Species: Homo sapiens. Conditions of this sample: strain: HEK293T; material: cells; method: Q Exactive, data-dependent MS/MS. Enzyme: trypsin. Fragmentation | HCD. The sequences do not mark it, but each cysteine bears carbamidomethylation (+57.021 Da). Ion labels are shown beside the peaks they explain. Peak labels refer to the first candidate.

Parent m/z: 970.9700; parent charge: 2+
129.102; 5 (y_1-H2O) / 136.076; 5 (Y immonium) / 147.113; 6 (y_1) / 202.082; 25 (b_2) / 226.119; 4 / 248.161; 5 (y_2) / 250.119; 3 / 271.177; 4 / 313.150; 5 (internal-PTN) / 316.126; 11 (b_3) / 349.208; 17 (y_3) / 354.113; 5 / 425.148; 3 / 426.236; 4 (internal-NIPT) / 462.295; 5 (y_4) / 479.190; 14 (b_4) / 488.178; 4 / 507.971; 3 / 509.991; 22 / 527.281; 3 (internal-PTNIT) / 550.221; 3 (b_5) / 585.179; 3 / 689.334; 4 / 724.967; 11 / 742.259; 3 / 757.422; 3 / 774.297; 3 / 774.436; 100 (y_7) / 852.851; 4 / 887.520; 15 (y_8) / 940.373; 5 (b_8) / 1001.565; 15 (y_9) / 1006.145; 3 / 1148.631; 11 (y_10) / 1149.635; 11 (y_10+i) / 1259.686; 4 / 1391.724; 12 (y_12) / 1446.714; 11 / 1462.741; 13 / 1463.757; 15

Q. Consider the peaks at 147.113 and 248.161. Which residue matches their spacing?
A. The two peaks differ by 101.048; this matches threonine (T), residue mass 101.048.

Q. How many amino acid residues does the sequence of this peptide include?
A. It has 17 residues.

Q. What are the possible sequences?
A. NSNYADQFNIPTNITTK (high)